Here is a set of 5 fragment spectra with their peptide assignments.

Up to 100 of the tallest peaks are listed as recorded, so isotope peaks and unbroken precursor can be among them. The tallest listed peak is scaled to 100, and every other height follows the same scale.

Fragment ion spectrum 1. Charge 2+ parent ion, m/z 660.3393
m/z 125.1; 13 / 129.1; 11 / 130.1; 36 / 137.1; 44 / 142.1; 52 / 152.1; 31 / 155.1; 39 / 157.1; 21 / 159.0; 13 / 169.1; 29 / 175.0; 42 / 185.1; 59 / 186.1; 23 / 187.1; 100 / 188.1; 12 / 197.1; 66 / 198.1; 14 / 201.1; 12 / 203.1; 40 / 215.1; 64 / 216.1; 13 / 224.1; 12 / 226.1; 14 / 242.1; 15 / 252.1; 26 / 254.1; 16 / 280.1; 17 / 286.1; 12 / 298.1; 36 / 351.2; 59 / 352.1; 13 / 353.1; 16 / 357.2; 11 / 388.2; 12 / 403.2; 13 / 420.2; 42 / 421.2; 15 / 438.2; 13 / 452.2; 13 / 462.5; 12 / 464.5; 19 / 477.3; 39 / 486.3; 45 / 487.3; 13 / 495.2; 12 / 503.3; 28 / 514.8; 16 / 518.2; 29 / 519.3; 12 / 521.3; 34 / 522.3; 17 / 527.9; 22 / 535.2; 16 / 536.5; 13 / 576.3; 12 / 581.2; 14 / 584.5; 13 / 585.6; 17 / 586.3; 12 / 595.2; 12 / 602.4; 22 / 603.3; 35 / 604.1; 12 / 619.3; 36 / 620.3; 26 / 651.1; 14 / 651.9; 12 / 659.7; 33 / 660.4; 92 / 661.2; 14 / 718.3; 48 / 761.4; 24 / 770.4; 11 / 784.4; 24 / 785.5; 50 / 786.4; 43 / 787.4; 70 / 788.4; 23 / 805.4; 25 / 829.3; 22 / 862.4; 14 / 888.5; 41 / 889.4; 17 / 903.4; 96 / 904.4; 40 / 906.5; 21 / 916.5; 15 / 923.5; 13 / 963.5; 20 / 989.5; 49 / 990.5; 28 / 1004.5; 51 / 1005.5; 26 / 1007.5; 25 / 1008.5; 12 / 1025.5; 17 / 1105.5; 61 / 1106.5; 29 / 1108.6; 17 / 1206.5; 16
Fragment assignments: 137.1 is y1-H2O | 155.1 is y1 | 187.1 is a2 | 197.1 is b2-H2O | 215.1 is b2 | 254.1 is y2 | 298.1 is b3-H2O | 351.2 is y3 | 352.1 is y3 isotope | 420.2 is y4-H3PO4 | 421.2 is y4-H3PO4 isotope | 452.2 is y8++ | 518.2 is y4 | 519.3 is y4 isotope | 521.3 is y5-H3PO4 | 619.3 is y5 | 718.3 is y6 | 784.4 is b8-H2O | 805.4 is y8-H3PO4 | 829.3 is y7-NH3 | 903.4 is y8 | 904.4 is y8 isotope | 906.5 is y9-H3PO4 | 1004.5 is y9 | 1005.5 is y9 isotope | 1007.5 is y10-H3PO4 | 1008.5 is y10-H3PO4 isotope | 1105.5 is y10 | 1106.5 is y10 isotope | 1108.6 is y11-H3PO4 | 1206.5 is y11
Peptide matches: {"LTTTGQVTS[Phospho]PVK[Label:13C(6)15N(2)]": "highly likely"}

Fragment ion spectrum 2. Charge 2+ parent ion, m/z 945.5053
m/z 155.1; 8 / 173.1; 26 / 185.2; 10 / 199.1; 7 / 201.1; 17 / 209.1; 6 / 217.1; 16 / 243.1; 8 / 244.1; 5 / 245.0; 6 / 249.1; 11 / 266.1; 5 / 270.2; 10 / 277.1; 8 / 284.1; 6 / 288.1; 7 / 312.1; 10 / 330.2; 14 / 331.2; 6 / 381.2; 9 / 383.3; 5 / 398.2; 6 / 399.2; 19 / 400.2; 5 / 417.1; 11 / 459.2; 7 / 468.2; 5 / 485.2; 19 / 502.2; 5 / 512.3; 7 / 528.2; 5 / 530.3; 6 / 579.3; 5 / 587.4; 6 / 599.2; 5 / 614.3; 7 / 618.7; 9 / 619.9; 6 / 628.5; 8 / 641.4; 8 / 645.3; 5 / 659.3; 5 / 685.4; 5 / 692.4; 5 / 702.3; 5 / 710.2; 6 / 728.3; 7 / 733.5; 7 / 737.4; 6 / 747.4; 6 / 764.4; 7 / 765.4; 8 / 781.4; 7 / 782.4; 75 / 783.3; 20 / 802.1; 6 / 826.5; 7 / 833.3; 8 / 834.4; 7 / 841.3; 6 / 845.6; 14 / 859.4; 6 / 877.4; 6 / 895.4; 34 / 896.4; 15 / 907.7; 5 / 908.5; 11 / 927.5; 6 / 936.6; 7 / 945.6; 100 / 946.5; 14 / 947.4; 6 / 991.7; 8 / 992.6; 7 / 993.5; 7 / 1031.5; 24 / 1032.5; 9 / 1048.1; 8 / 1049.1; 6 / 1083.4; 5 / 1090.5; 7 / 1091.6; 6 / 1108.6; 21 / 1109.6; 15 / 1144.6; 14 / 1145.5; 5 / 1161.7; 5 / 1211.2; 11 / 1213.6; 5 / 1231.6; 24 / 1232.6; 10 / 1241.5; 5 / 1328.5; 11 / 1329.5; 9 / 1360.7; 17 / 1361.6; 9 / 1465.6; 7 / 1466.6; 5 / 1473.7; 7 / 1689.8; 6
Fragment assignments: 155.1 is y1 | 173.1 is a2 | 201.1 is b2 | 266.1 is y2-H2O | 270.2 is b3-H2O | 284.1 is y2 | 288.1 is b3 | 381.2 is y3-NH3 | 398.2 is y3 | 399.2 is b4-H2O | 400.2 is b4-H2O isotope | 417.1 is b4 | 468.2 is y4-NH3 | 485.2 is y4 | 502.2 is a5 | 512.3 is b5-H2O | 530.3 is b5 | 614.3 is y5 | 641.4 is b6-H2O | 659.3 is b6 | 685.4 is y6 | 728.3 is b7-H2O | 737.4 is y13++ | 764.4 is y7-H2O | 765.4 is y7-NH3 | 782.4 is y7 | 783.3 is y7 isotope | 802.1 is y14++ | 841.3 is b8-H2O | 845.6 is y15++ | 859.4 is b8 | 877.4 is y8-H2O | 895.4 is y8 | 896.4 is y8 isotope | 936.6 is precursor-H2O++ | 1031.5 is y9 | 1032.5 is y9 isotope | 1090.5 is b10-H2O | 1108.6 is b10 | 1109.6 is b10 isotope | 1144.6 is y10 | 1145.5 is y10 isotope | 1213.6 is y11-H2O | 1231.6 is y11 | 1232.6 is y11 isotope | 1360.7 is y12 | 1361.6 is y12 isotope | 1473.7 is y13 | 1689.8 is y15
Peptide matches: {"SLSELESLK[Label:13C(6)15N(2)]LPAESNEK[Label:13C(6)15N(2)]": "almost certain"}

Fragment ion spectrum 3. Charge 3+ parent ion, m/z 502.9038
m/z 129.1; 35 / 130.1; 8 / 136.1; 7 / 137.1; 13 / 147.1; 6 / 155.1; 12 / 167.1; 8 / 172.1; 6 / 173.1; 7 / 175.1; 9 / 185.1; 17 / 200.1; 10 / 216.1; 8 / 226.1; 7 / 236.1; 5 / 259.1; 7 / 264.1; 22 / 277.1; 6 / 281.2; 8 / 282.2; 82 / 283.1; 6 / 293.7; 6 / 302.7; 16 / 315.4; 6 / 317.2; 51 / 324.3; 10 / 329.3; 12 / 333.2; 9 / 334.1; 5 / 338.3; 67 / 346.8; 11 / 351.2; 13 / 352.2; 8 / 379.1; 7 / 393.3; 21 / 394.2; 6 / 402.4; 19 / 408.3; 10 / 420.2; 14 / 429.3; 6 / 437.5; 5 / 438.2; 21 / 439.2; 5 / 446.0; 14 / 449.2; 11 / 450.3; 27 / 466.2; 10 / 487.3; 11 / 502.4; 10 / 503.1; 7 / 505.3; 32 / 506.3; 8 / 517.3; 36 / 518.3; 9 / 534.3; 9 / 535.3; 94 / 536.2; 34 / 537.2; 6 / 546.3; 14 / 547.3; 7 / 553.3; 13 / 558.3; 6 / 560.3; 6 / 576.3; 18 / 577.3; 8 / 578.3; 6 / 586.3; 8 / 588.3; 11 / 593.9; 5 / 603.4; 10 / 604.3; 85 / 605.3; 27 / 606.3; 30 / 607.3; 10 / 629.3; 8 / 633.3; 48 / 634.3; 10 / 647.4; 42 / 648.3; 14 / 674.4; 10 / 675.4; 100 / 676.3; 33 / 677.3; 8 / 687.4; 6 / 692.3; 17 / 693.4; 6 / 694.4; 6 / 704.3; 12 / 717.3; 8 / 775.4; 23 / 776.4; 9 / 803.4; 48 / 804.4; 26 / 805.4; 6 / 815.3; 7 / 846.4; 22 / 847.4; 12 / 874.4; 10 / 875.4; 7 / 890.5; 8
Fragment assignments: 167.1 is y1-H2O | 185.1 is y1 | 236.1 is a2 | 264.1 is b2 | 282.2 is y2 | 302.7 is b6++ | 317.2 is y5++ | 329.3 is b7-H2O++ | 338.3 is b7++ | 351.2 is y3-H3PO4 | 393.3 is b3 or b8-H2O++ | 402.4 is b8++ | 438.2 is y4-H3PO4 or b9++ | 449.2 is y3 | 450.3 is b4 | 535.3 is y5-H3PO4 | 536.2 is y4 | 537.2 is y4 isotope | 576.3 is a6 | 586.3 is b6-H2O | 604.3 is b6 | 605.3 is b6 isotope | 606.3 is y6-H3PO4 | 607.3 is y6-H3PO4 isotope | 633.3 is y5 | 634.3 is y5 isotope | 675.4 is b7 | 676.3 is b7 isotope | 704.3 is y6 | 803.4 is b8 | 804.4 is b8 isotope | 874.4 is b9 | 875.4 is b9 isotope
Peptide matches: {"R[Label:13C(6)15N(4)]PEGPGAQAPSS[Phospho]PR[Label:13C(6)15N(4)]": "almost certain"}

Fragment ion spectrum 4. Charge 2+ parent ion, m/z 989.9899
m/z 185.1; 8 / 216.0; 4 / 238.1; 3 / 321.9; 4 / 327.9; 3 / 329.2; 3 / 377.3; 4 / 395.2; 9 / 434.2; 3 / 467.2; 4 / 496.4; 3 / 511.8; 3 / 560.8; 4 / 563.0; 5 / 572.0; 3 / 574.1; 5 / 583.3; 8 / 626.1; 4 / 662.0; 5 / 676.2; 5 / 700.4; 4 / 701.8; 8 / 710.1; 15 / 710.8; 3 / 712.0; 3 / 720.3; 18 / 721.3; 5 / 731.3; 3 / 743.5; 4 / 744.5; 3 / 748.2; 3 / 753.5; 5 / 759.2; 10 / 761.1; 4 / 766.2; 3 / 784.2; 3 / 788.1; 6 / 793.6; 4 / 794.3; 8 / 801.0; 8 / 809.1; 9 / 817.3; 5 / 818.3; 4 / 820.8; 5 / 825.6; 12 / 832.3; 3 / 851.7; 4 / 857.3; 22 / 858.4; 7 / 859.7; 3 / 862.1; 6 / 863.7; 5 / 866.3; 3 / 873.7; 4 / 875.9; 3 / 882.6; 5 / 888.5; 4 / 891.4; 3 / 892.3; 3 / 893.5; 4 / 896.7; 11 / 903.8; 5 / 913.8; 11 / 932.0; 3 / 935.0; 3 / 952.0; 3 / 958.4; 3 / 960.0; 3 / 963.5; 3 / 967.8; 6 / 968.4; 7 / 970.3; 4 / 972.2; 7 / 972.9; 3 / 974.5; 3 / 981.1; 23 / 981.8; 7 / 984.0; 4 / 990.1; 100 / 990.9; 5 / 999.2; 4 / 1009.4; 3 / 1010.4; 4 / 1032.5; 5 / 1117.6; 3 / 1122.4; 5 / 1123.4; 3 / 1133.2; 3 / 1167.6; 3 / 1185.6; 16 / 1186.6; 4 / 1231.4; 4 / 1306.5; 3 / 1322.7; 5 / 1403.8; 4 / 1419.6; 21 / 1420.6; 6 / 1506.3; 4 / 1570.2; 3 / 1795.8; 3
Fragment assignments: 185.1 is y1 | 216.0 is b2 | 377.3 is y3-H2O | 395.2 is y3 | 583.3 is y5 | 662.0 is y11++ | 701.8 is y12-H2O++ or y12-NH3++ | 710.1 is y12++ | 720.3 is y6 | 721.3 is y6 isotope | 766.2 is a7 | 794.3 is b7 | 857.3 is y7 | 858.4 is y7 isotope | 882.6 is y15++ | 981.1 is precursor-H2O++ | 1009.4 is b9 | 1122.4 is b10 | 1123.4 is b10 isotope | 1185.6 is y10 | 1186.6 is y10 isotope | 1322.7 is y11 | 1419.6 is y12 | 1420.6 is y12 isotope
Peptide matches: {"TNEQSPHSQIHHSTPIR[Label:13C(6)15N(4)]": "almost certain"}

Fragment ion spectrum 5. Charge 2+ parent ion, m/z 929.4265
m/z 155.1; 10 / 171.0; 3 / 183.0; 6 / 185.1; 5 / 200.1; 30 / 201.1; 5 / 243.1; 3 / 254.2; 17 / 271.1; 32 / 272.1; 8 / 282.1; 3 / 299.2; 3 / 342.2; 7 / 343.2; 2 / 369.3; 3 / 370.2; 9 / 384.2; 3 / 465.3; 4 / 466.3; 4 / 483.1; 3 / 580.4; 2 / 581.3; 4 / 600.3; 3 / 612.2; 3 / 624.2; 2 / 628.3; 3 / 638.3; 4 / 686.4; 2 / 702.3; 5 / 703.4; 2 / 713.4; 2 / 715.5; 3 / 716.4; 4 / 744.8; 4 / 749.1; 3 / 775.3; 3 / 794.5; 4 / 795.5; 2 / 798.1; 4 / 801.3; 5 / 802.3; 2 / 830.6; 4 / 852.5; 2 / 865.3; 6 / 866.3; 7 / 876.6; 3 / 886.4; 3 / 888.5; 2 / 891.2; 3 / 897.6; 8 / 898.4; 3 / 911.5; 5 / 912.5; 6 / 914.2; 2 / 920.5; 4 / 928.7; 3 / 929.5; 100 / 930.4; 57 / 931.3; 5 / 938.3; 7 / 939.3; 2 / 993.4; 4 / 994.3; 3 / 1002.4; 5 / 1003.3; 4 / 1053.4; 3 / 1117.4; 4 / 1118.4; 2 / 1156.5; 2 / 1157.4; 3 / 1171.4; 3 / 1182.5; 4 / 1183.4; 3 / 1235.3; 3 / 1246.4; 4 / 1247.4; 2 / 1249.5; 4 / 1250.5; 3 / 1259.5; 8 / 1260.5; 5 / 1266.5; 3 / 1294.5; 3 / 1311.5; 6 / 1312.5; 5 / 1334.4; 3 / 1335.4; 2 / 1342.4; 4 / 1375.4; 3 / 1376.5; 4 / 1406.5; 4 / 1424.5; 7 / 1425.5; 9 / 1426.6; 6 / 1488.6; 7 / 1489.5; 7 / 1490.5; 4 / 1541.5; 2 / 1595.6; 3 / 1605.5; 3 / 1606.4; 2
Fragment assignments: 155.1 is y1 | 183.0 is b2-NH3 | 200.1 is b2 | 243.1 is a3 | 254.2 is y2 | 271.1 is b3 | 342.2 is a4 | 369.3 is y3 | 370.2 is b4 | 465.3 is b5-H2O | 483.1 is b5 | 612.2 is b6 | 624.2 is y10++ | 628.3 is y5-NH3 | 702.3 is y6 | 703.4 is y6 isotope | 713.4 is a7 | 744.8 is y12++ | 852.5 is b15++ | 865.3 is y7 | 920.5 is precursor-H2O++ | 993.4 is b9 | 994.3 is b9 isotope | 1002.4 is y8 | 1003.3 is y8 isotope | 1117.4 is y9 | 1118.4 is y9 isotope | 1156.5 is b10 | 1246.4 is y10 | 1247.4 is y10 isotope | 1342.4 is b12-H2O | 1375.4 is y11 | 1488.6 is y12 | 1489.5 is b13 | 1490.5 is b13 isotope
Peptide matches: {"AQAVLEEDHYGM[Oxidation]EDVK[Label:13C(6)15N(2)]": "almost certain"}

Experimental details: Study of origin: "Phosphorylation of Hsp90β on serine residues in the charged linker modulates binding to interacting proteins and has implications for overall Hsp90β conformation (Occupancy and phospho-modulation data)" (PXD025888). The sample was prepared from Homo sapiens. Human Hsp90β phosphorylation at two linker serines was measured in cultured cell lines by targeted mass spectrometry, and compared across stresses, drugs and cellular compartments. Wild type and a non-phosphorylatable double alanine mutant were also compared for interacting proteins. The instrument in this experiment was Orbitrap Fusion. Low-resolution MS/MS; allow 0.5 m/z on fragment masses.